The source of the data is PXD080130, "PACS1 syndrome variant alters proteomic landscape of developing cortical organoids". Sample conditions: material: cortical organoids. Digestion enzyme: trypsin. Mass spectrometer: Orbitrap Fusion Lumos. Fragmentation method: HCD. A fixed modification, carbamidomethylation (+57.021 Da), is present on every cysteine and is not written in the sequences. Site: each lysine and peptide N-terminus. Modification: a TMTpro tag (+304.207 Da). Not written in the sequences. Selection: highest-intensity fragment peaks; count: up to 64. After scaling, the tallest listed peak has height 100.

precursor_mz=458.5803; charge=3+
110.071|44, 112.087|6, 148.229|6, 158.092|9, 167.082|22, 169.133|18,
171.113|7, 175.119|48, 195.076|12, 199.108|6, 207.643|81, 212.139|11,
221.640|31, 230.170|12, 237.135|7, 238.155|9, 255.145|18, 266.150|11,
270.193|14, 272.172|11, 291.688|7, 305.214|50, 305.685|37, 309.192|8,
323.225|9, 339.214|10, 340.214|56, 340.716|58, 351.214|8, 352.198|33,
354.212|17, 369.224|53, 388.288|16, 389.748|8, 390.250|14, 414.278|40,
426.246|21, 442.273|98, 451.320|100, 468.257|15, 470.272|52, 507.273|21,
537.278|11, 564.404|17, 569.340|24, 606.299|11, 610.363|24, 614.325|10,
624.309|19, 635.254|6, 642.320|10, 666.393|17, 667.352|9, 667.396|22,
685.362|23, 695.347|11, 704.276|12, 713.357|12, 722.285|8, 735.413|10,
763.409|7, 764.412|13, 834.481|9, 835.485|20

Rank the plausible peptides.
{"HVS[Phospho]PVTPPR": 0.99}

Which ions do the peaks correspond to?
b1 442.273, y3 369.224, y4 470.272, intact tag 305.214, y1 175.119, immonium H 110.071, a1 414.278, b3-H3PO4^2 305.685, y3-NH3 352.198, b1^2 221.640, b3-H3PO4 610.363, y5 569.340, y2-NH3 255.145, y6 666.393, b4-H3PO4^2 354.212, y2 272.172, y7-H3PO4 735.413, y1-NH3 158.092, y8-H3PO4 834.481, y3-H2O 351.214, TP-CO internal 171.113, immonium R-NH3 112.087, TP internal 199.108

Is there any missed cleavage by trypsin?
None.

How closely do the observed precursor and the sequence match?
The error is +0.1 ppm relative to the theoretical m/z of 458.5802.

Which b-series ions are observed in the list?
b1.

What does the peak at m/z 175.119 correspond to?
m/z 175.119 represents y1, namely the last residue (R), charge 1+.